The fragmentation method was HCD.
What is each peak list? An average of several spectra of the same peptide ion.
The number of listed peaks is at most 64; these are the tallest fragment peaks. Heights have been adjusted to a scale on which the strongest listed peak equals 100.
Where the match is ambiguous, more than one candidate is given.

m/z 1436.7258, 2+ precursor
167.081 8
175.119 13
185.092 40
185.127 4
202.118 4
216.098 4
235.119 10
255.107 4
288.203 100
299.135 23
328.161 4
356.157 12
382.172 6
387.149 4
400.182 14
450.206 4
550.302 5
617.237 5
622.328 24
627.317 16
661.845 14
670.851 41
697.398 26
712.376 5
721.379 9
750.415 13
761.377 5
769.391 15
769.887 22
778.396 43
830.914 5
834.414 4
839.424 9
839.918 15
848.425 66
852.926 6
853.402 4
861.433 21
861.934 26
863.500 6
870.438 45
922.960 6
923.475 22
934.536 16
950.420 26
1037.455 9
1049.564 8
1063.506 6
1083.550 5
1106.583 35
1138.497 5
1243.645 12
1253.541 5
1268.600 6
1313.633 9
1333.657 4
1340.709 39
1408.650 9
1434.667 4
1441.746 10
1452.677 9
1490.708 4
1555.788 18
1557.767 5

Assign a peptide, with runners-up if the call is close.
M[Oxidation]EAPAVRVAKTM[Oxidation]NTPHGDAITVFDLR
Chance of being right: 98%
Competing matches: none found

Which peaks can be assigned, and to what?
288.203 y2, 778.396 y14++, 1340.709 y12, 1106.583 y10, 769.887 y14-NH3++, 923.475 b9-H2O, 1555.788 y14, 934.536 y8, 769.391 y14-H2O++, 175.119 y1, 750.415 y6, 1243.645 y11, 235.119 internal PH, 1441.746 y13, 721.379 y13++, 1049.564 y9, 863.500 y7, 550.302 y4, 712.376 y13-H2O++, 450.206 internal NTPH, 216.098 internal NT, 185.127 internal AI

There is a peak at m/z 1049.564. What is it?
m/z 1049.564 corresponds to y9, i.e. the last 9 residues (DAITVFDLR), charge 1+.